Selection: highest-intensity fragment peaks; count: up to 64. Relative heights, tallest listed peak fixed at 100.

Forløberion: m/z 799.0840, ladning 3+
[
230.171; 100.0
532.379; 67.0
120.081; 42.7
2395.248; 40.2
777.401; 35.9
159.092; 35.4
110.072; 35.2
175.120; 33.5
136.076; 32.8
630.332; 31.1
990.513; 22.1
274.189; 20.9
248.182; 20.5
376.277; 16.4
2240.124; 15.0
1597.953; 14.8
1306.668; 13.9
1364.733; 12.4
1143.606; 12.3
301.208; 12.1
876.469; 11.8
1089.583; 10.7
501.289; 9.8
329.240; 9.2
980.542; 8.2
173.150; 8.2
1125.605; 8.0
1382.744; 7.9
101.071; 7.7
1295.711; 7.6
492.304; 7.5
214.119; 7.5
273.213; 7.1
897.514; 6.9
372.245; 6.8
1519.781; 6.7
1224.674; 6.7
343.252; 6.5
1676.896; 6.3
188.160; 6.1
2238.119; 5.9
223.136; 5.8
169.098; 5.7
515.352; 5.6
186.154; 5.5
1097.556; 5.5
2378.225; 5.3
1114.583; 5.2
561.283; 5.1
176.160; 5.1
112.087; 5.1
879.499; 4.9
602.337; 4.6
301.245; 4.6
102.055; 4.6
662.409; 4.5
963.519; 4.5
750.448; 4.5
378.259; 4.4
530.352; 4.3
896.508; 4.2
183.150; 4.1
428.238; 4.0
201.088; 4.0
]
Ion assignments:
immonium E 102.055
immonium R-NH3 112.087
immonium F 120.081
immonium Y 136.076
y1 175.120
internal AE 201.088
internal VN 214.119
cleaved tag 230.171
a1 273.213
b1 301.208
b2 372.245
b3 501.289
y2-NH3 515.352
y2 532.379
a4 602.337
b4 630.332
b5 777.401
b6 876.469
y5 879.499
y6-NH3 963.519
y6 980.542
b7 990.513
b8 1089.583
y7-H2O 1125.605
y7 1143.606
y8 1306.668
y10 1519.781
precursor 2395.248
Best candidate: (+229.16)-AAEEFVNVYYTTMDK(+229.16)R
Est. probability: 99%
Modified residues: a TMT 6/10/11-plex tag on the N-terminus and a TMT 6/10/11-plex tag on K15
Monoisotopic mass: 2394.2295 Da
Mass error: +0.3 ppm
Share of listed intensity explained: 62%
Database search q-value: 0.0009
Protein: NTF2-related export protein 1 (NXT1, Q9UKK6)
Precursor neutral mass: 2394.230 Da
Order not shown by the fragments: T12-D14

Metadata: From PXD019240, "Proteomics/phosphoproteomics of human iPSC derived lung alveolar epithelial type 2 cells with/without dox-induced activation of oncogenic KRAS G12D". Sample organism: Homo sapiens. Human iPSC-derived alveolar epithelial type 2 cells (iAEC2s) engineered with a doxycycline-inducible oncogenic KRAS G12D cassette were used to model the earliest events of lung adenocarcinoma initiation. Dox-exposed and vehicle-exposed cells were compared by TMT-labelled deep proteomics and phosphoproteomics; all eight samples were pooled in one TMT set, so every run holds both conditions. Cleaved with trypsin. Spectra from Q Exactive HF-X. Processing: isotope clusters collapsed and converted to charge 1; other peaks left as measured.